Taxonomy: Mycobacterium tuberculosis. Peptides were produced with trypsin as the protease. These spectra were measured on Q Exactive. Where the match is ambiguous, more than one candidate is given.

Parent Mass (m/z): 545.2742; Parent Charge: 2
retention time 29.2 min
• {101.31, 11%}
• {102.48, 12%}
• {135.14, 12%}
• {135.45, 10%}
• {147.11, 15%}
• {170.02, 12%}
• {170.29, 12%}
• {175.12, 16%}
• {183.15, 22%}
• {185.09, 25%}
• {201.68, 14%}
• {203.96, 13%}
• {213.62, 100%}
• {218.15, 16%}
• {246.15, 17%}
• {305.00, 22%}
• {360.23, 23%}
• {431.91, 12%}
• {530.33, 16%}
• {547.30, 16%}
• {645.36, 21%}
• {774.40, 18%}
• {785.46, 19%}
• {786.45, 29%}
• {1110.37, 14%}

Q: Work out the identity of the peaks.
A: y1+ at 147.11 | y2+ at 218.15 | y4+ at 360.23 | y6+ at 530.33 | y7+ at 645.36 | y8+ at 774.40

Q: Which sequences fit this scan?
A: ESVEDAVAAAK
Estimated confidence: 99%

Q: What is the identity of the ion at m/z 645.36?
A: The peak at m/z 645.36 belongs to y7+, i.e. the last 7 residues (DAVAAAK), charge 1+.

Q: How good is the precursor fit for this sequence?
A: The expected m/z is 545.2748, making the error -1.0 ppm.